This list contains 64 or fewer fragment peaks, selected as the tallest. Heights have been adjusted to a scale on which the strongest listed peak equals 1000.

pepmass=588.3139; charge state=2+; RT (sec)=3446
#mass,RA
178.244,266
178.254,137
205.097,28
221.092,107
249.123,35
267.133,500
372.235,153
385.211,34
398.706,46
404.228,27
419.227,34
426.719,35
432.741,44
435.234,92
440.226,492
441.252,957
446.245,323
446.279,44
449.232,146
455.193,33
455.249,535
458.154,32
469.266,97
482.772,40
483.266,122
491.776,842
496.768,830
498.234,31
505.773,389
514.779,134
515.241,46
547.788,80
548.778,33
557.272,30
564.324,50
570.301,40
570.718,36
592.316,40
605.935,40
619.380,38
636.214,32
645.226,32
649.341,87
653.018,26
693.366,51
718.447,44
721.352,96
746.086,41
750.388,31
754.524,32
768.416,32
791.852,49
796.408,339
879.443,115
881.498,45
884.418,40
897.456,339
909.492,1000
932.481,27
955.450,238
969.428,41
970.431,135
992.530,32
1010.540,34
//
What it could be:
* RSKGYGFITF | 0.99
Mods: none | Monoisotopic mass: 1174.6135 Da | Intensity explained: 47%
Ion assignments:
- 909.492: b8
- 496.768: b9-H2O++
- 455.249: b8++
- 267.133: y2
- 505.773: b9++
- 796.408: b7
- 446.245: b8-H2O++
- 372.235: b3
- 221.092: internal GY
- 649.341: b6
- 564.324: a5
- 398.706: b7++
- 881.498: a8
- 592.316: b5
- 249.123: y2-H2O
- 419.227: internal GFIT
- 1010.540: b9
- 768.416: a7
- 992.530: b9-H2O
- 205.097: internal GF
- 932.481: y8

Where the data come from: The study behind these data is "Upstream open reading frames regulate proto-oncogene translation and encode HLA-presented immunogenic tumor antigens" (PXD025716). In terms of species, the sample is from Homo sapiens. Conditions of this sample: material: CD34-enriched hematopoietic progenitor cells from mobilized blood; clinical group: benign (no hematological malignancy); extract: HLA class I peptides (W6/32 immunoaffinity); method: nano-LC-MS/MS, Orbitrap Fusion Lumos, CID, positive. No enzymatic digestion preceded the measurement of these peptides. Acquired with CID fragmentation.